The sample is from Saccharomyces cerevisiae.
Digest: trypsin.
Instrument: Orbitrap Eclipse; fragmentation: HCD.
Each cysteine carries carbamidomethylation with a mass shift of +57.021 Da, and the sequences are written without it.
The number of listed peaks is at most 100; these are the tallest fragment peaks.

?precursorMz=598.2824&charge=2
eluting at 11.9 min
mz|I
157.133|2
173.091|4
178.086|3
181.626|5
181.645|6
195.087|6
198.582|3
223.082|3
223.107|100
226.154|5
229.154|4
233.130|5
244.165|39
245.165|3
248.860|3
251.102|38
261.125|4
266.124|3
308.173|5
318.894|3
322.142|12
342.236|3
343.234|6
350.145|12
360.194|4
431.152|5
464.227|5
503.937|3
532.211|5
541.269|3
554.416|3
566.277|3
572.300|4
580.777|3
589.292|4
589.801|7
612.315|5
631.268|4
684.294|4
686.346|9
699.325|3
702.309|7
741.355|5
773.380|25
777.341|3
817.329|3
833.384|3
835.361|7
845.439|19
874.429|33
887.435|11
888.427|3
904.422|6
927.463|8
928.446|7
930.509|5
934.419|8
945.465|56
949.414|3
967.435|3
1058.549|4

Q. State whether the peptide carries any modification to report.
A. The answer is no.

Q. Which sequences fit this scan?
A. {"SYATSNNDVPK": "confident, 99%"}

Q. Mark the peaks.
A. 173.091 int AT | 223.107 a2 | 226.154 y2-H2O | 244.165 y2 | 251.102 b2 | 322.142 b3 | 343.234 y3 | 431.152 int SNND | 464.227 y9-H2O 2+ | 572.300 y5 | 686.346 y6 | 773.380 y7 | 874.429 y8 | 927.463 y9-H2O | 928.446 y9-NH3 | 945.465 y9

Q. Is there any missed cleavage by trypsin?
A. None present.

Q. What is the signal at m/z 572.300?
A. m/z 572.300 is due to y5, that is, the last 5 residues (NDVPK), charge 1+.

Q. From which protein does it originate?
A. Protein SLM4 (SLM4, P38247), residues 47 to 57.

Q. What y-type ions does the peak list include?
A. y2, y3, y5, y6, y7, y8 and y9.